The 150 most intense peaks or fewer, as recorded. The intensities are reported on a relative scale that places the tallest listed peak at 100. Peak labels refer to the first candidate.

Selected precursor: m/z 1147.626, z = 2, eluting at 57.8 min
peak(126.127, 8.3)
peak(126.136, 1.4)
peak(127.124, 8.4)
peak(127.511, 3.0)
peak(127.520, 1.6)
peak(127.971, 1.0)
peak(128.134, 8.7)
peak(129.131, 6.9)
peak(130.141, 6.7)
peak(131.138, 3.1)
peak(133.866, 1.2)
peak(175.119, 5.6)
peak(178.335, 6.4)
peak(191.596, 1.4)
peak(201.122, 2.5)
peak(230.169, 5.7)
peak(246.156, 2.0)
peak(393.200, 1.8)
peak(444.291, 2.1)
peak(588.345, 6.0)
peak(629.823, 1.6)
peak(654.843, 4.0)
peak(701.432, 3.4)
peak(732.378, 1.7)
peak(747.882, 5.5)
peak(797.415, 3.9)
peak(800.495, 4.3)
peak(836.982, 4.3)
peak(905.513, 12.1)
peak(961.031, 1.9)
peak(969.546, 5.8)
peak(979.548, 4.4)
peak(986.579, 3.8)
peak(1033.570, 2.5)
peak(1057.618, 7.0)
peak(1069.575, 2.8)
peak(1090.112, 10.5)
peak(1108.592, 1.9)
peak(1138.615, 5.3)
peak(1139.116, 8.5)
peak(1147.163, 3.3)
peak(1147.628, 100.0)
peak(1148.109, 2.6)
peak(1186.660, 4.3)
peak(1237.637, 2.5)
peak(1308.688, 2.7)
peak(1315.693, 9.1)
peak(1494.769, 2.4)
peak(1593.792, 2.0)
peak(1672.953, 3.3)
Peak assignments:
126.127: reporter ion
126.136: reporter ion
127.124: reporter ion
128.134: reporter ion
129.131: reporter ion
130.141: reporter ion
131.138: reporter ion
175.119: y1
201.122: a2
230.169: intact tag
246.156: y2
444.291: y4
588.345: y6
654.843: b9 2+
701.432: y7
747.882: b10 2+
797.415: b11 2+
800.495: y8
836.982: y13 2+
905.513: y14 2+
961.031: y15-NH3 2+
969.546: y15 2+
979.548: b6
986.579: y9
1033.570: y16 2+
1057.618: y10
1090.112: y17 2+
1108.592: b7
1138.615: prec-H2O 2+
1139.116: prec-NH3 2+
1147.628: prec 2+
1186.660: y11
1237.637: b8
1308.688: b9
1315.693: y12
1494.769: b10
1672.953: y13
Best hit: DIQQHK(+229.16)EEAWVIGSVVAR, probability 99%
Modified residues: a TMT 6/10/11-plex tag on K6 | Theoretical neutral mass: 2293.2382 Da | Explained intensity: 90% | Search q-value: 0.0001 | Protein match: Trifunctional purine biosynthetic protein adenosine-3 (GART, P22102) | Position in protein: 752-769 | Organism: Homo sapiens | Measured neutral mass: 2293.237 Da | Residues whose order the peaks leave open: G13-S14

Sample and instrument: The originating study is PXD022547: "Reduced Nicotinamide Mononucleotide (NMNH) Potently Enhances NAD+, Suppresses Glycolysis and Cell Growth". The biological source of the sample is Homo sapiens. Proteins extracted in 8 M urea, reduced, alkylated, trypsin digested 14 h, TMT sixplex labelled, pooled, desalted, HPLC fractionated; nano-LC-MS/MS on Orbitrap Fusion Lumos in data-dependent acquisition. Experimental condition: material: cultured cells. Digestion protease: trypsin. Spectra were recorded on Orbitrap Fusion Lumos using HCD fragmentation.